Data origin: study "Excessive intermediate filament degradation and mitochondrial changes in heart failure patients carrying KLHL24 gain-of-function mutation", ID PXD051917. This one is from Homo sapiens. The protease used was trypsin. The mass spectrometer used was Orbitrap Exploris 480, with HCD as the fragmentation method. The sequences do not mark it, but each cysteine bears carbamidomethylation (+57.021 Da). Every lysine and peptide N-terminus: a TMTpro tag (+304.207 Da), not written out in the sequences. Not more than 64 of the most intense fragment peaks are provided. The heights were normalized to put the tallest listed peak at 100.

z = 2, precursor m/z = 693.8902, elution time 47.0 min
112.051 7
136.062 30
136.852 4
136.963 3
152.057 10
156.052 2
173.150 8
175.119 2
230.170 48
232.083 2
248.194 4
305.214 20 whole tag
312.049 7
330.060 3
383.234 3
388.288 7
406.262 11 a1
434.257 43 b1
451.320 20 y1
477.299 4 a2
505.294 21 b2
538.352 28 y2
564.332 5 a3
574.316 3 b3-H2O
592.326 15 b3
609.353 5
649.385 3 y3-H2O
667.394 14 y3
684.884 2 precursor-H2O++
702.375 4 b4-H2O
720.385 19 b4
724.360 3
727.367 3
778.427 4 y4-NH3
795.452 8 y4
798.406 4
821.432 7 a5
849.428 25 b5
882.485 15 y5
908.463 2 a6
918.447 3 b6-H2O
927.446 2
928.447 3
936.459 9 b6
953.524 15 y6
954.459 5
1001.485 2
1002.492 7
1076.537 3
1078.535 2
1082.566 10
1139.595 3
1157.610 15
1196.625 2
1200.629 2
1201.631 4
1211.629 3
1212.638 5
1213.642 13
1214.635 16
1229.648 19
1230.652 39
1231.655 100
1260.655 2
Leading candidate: EASQESK
Certainty: 0.99
Calculated mass: 1385.7648 Da
Precursor error: +0.8 ppm
Matched intensity: 42%
Bond coverage: 6 of 6
Source protein: Neuropilin-2 (NRP2, O60462)
Observed mass: 1385.766 Da
Residues whose order the peaks leave open: none